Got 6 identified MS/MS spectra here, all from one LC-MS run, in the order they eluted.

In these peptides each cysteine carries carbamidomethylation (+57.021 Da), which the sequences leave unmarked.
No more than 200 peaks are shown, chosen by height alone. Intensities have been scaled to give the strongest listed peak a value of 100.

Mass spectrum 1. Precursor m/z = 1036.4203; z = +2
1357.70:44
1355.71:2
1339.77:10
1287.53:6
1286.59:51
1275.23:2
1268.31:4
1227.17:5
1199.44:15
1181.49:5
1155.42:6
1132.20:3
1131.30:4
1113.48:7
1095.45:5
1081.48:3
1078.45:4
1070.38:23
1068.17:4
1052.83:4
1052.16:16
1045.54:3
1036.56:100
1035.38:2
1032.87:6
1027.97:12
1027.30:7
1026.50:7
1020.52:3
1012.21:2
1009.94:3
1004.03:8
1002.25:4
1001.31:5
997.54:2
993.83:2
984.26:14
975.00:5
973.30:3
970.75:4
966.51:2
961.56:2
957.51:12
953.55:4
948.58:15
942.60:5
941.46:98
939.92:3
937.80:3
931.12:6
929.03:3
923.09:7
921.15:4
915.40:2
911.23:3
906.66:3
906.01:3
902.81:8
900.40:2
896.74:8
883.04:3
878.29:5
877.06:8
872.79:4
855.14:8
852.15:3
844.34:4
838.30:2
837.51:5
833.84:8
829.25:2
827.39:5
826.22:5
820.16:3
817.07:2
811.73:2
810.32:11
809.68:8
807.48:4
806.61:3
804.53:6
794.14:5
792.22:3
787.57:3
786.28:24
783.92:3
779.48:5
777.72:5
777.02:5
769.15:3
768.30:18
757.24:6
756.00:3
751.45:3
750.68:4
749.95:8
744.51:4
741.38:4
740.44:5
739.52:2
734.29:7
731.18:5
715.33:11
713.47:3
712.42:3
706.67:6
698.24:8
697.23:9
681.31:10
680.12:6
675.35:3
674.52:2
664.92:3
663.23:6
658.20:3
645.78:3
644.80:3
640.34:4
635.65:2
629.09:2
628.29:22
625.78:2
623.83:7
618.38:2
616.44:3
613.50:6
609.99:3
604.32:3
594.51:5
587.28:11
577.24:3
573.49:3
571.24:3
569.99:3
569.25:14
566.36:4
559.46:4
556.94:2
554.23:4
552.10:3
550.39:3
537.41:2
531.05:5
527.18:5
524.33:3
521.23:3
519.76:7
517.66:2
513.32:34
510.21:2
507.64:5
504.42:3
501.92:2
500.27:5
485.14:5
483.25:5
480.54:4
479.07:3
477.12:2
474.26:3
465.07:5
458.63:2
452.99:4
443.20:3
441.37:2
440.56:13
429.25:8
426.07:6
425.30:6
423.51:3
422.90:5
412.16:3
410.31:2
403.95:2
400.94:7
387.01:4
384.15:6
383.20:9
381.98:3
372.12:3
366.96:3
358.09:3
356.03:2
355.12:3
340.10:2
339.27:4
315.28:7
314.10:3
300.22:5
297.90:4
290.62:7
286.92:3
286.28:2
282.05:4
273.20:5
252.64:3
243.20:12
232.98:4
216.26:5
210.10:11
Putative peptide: SAGGQGEQASEEPSEDHDEL (confidence 0.99)
Molecular formula: C81H122N24O40
Error: +0.5 ppm
Explained intensity: 36%
Bond coverage: 12 of 19
From protein: Endoplasmic reticulum chaperone BiP homolog (hsp-4, P20163)
Residues: 638-657
Specificity: one end was not made by the enzyme
Matched peaks: 513.32 -> y4; 628.29 -> y5; 757.24 -> y6; 844.34 -> y7; 941.46 -> y8; 1070.38 -> y9; 1199.44 -> y10; 1286.59 -> y11; 1357.70 -> y12; 957.51 -> y18^2; 273.20 -> b4; 587.28 -> b7; 715.33 -> b8; 786.28 -> b9; 243.20 -> y2-H2O; 948.58 -> y18-H2O^2; 383.20 -> b5-H2O; 569.25 -> b7-H2O; 697.23 -> b8-H2O; 768.30 -> b9-H2O; 1113.48 -> b12-H2O; 984.26 -> b11-H2O or y19-H2O^2; 629.09 -> y5 13C; 769.15 -> b9-H2O 13C; 942.60 -> y8 13C

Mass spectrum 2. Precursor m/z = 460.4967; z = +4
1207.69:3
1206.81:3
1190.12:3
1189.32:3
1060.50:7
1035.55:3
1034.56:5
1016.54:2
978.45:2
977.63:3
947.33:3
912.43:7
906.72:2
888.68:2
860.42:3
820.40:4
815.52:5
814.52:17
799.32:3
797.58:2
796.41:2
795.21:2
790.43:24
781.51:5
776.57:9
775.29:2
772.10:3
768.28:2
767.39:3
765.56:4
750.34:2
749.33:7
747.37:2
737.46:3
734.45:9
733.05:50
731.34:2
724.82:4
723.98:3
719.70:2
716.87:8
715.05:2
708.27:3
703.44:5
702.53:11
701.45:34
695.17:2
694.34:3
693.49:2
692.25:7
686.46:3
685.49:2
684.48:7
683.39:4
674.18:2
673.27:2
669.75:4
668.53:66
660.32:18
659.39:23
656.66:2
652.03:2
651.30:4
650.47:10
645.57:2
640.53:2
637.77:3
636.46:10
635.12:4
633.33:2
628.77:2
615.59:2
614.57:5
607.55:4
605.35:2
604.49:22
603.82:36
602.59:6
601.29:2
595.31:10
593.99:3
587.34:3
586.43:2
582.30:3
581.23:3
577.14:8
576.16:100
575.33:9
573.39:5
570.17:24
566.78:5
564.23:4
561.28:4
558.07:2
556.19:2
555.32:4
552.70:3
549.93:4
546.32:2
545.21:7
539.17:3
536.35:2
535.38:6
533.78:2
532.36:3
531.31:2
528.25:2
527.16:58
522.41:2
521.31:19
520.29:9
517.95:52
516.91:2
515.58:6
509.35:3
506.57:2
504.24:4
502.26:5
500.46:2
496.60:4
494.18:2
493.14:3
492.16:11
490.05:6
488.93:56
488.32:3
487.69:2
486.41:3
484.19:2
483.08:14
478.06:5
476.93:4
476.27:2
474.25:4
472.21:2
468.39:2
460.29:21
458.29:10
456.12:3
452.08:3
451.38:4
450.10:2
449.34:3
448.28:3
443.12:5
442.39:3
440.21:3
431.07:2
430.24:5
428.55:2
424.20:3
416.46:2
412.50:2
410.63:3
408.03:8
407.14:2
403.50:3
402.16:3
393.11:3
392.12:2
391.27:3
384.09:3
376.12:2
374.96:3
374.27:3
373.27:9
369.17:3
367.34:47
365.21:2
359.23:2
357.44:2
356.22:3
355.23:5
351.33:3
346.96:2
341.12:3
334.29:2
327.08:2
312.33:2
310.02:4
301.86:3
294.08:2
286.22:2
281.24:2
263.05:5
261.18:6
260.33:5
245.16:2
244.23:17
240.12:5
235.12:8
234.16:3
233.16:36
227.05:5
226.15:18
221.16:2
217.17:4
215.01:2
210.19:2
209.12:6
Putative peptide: LFDKEGN(deam)GYISRPTLK (confidence 0.98)
Molecular formula: C83H131N21O26
Error: +0.2 ppm
Explained intensity: 41%
Bond coverage: 11 of 15
From protein: EF-hand domain-containing protein (pat-10, G5EF37)
Residues: 102-117
Matched peaks: 458.29 -> y4; 701.45 -> y6; 814.52 -> y7; 408.03 -> y7^2; 977.63 -> y8; 1034.56 -> y9; 517.95 -> y9^2; 575.33 -> y10^2; 603.82 -> y11^2; 668.53 -> y12^2; 488.93 -> y13^3; 527.16 -> y14^3; 576.16 -> y15^3; 261.18 -> b2; 633.33 -> b5; 659.39 -> y12-H2O^2; 233.16 -> a2; 570.17 -> b10^2 or y15-H2O^3; 595.31 -> y11-NH3^2 or y11-H2O^2; 702.53 -> y6 13C; 815.52 -> y7 13C; 1035.55 -> y9 13C

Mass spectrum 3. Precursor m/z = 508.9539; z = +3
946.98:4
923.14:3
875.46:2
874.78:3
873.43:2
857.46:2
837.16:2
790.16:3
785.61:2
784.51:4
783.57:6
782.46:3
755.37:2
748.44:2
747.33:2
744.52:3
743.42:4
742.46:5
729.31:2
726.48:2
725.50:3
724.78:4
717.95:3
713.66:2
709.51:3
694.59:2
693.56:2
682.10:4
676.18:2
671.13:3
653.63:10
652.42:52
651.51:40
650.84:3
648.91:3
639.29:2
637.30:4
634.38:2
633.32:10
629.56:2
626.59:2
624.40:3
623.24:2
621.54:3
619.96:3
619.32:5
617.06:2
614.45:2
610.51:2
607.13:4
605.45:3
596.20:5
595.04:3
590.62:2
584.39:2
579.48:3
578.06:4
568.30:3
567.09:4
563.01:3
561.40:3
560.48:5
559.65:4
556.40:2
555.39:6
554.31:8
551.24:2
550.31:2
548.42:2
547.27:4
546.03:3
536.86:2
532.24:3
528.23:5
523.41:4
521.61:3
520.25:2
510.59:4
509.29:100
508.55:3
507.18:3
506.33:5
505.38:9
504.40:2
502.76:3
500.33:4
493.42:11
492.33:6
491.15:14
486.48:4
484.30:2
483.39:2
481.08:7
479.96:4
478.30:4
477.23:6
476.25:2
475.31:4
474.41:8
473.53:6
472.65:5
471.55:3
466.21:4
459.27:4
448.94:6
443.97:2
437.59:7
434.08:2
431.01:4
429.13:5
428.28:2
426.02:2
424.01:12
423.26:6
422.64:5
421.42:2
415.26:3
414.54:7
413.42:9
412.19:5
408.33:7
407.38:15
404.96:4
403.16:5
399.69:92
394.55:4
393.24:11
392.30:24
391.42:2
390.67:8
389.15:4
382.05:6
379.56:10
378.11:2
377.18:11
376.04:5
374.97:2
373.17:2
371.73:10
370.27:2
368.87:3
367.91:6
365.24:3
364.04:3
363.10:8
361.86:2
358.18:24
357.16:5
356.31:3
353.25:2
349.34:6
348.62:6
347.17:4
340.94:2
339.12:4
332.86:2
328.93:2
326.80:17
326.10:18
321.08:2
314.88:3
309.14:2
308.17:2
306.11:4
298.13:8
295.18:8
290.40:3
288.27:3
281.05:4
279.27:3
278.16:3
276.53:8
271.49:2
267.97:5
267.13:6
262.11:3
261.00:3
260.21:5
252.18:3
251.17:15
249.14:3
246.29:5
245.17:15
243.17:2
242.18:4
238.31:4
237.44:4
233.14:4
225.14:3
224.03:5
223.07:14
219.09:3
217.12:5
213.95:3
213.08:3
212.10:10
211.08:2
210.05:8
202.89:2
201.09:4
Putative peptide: HIKLSYMPFFIK as its M+1 isotope (confidence 0.99)
Molecular formula: C76H114N16O15S
Explained intensity: 9%
Bond coverage: 6 of 11
From protein: Lipoamide acyltransferase component of branched-chain alpha-keto acid dehydrogenase complex, mitochondrial (dbt-1, Q23571)
Residues: 268-279
Matched peaks: 407.38 -> y3; 554.31 -> y4; 651.51 -> y5; 251.17 -> b2; 579.48 -> b5; 371.73 -> b6^2; 474.41 -> b4-H2O; 633.32 -> b10^2 or y5-H2O

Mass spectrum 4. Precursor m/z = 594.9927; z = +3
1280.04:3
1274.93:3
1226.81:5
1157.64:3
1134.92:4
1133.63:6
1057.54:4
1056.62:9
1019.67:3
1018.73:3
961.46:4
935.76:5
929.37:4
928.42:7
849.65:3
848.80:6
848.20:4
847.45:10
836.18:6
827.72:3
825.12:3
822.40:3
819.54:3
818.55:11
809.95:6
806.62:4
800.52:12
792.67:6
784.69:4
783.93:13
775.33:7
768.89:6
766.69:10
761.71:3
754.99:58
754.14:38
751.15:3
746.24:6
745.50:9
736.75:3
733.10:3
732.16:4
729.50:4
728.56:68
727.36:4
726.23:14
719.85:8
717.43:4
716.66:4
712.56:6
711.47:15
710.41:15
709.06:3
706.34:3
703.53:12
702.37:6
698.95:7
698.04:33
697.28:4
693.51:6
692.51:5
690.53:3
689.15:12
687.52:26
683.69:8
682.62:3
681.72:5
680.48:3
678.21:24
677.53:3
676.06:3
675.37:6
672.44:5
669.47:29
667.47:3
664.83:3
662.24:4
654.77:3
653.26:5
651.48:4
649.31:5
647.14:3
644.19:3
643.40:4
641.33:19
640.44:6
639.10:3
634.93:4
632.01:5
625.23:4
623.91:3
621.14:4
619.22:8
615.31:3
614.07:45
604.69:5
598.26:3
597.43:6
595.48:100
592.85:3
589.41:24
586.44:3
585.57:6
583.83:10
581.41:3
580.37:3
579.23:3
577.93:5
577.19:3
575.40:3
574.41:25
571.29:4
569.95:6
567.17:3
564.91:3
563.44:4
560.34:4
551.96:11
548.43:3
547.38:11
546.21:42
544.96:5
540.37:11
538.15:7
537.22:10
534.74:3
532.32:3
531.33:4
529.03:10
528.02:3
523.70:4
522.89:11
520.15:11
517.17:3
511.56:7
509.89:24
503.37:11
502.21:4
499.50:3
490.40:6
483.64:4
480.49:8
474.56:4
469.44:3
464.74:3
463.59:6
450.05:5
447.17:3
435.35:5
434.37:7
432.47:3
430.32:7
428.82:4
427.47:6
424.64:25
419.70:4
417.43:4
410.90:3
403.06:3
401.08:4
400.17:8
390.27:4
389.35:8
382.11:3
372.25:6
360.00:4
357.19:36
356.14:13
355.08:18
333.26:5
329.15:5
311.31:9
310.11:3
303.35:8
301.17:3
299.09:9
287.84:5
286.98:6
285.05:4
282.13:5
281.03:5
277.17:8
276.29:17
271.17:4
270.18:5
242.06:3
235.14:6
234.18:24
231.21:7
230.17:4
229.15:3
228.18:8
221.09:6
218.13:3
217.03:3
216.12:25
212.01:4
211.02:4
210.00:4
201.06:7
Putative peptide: FKLNFDGLHYLTVSK as its M+1 isotope (confidence 0.95); FKLN(deam)FDGLHYLTVSK (confidence 0.05)
The extra dalton could be deamidation or an isotope peak.
Molecular formula: C85H128N20O22
Explained intensity: 11%
Bond coverage: 9 of 14
From protein: Kettin homolog (ketn-1, V6CLP5)
Residues: 4144-4158
Matched peaks for the leading candidate: 234.18 -> y2; 333.26 -> y3; 434.37 -> y4; 710.41 -> y6; 847.45 -> y7; 424.64 -> y7^2; 640.44 -> y11^2; 427.47 -> y11^3; 754.14 -> y13^2; 276.29 -> b2; 389.35 -> b3; 503.37 -> b4; 822.40 -> b7; 775.33 -> b13^2

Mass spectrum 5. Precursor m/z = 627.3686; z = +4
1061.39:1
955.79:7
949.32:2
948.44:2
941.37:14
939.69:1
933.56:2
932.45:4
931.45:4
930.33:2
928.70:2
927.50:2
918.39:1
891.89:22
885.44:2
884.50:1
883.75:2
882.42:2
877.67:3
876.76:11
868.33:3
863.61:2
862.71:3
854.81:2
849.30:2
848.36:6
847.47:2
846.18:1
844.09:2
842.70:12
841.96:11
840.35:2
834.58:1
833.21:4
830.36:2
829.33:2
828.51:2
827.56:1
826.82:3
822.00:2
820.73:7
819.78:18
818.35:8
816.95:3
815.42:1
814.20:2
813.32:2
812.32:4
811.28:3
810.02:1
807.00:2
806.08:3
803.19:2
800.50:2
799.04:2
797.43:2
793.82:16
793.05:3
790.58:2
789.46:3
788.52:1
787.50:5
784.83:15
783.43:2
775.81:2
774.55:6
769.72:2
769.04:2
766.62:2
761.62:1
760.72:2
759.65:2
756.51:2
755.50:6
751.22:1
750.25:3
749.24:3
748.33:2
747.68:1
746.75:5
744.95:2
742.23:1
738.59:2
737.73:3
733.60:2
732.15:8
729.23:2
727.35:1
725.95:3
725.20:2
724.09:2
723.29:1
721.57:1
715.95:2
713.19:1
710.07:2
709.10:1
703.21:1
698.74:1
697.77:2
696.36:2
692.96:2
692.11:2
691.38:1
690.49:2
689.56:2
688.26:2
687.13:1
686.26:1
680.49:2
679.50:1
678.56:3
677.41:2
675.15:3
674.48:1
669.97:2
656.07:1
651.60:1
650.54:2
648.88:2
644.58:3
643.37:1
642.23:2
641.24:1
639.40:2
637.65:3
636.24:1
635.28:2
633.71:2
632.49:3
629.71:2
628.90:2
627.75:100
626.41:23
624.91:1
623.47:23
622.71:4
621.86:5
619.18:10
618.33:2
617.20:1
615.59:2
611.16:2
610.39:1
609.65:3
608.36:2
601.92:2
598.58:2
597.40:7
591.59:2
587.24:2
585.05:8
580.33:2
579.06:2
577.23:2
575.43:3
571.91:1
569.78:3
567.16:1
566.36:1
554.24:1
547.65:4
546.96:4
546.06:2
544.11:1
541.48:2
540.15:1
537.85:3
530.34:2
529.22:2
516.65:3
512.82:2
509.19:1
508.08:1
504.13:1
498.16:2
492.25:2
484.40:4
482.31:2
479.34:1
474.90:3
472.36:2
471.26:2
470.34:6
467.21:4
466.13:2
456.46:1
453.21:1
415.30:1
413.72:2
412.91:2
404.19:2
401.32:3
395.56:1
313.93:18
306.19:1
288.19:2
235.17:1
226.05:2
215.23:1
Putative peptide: KGQGLIKVN(deam)GRPLEFLEPQILR (confidence 0.90)
Molecular formula: C114H192N32O31
Error: +0.9 ppm
Explained intensity: 22%
Bond coverage: 13 of 21
From protein: Small ribosomal subunit protein uS9 (rps-16, Q22054)
Residues: 25-46
Matched peaks: 288.19 -> y2; 401.32 -> y3; 529.22 -> y4; 755.50 -> y6; 784.83 -> y13^2; 841.96 -> y14^2; 891.89 -> y15^2; 955.79 -> y16^2; 732.15 -> y19^3; 793.82 -> y21^3; 484.40 -> b5; 597.40 -> b6; 412.91 -> b8^2; 819.78 -> b15^2; 876.76 -> b16^2; 585.05 -> b16^3; 941.37 -> b17^2; 598.58 -> b6 13C; 756.51 -> y6 13C

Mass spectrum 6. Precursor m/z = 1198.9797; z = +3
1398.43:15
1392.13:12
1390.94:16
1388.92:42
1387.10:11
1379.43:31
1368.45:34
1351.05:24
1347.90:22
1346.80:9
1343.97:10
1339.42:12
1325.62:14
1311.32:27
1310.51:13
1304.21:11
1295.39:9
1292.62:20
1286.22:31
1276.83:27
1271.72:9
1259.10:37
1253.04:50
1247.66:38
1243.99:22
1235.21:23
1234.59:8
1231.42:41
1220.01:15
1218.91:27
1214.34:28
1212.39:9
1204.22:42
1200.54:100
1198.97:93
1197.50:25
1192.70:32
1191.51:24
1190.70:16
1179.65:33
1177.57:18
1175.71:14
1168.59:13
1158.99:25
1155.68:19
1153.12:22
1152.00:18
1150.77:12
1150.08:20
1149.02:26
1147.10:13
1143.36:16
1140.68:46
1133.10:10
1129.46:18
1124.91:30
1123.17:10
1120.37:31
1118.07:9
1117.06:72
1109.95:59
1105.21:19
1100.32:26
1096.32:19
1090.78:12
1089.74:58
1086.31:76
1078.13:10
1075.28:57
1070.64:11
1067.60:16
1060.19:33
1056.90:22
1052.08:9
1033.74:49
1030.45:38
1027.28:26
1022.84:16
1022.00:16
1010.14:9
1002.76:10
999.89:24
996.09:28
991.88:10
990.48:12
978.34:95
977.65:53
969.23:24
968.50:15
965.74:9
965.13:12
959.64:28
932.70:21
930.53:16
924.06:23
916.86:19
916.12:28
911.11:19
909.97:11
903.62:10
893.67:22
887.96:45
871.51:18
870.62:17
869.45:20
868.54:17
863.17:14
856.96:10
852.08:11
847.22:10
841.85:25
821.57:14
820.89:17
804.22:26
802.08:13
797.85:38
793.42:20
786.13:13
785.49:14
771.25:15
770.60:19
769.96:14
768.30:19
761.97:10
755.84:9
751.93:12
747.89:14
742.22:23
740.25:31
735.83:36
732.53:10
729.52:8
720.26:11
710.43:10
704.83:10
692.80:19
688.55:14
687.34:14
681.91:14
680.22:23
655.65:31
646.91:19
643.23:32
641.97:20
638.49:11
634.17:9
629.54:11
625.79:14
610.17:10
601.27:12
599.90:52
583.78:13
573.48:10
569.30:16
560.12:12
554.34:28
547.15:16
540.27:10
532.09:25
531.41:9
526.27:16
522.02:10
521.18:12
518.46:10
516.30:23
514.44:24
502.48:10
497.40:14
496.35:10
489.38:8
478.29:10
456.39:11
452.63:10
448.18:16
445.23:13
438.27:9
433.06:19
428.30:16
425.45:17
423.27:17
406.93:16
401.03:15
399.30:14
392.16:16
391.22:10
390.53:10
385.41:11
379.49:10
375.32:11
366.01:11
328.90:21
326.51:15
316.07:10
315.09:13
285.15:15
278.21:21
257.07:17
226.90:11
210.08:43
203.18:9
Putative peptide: VNKKEVVEAVTIVETPPMVIAGVTGYVDTPQGPR as its M+1 isotope (confidence 0.90)
Molecular formula: C160H265N41O50S
Explained intensity: 9%
Bond coverage: 7 of 33
From protein: Large ribosomal subunit protein uL3 (rpl-3, P50880)
Residues: 67-100
Matched peaks: 554.34 -> y5; 869.45 -> y8; 1346.80 -> y13; 978.34 -> y19^2; 1124.91 -> b21^2; 1153.12 -> b22^2; 1253.04 -> b24^2; 1140.68 -> b33^3; 1179.65 -> b11-H2O; 1192.70 -> precursor-H2O^3

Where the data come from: Sample: Caenorhabditis elegans. Conditions of this sample: strain: N2; genotype: wild type; material: whole worms; time: young adult; extract: amyloid enrichment (water-recovered, NaCl-precipitated insoluble fraction). Protease for the digest: trypsin. Spectra were recorded on Orbitrap Fusion Lumos using HCD fragmentation. The fragment scans are low resolution (about ±0.5 m/z).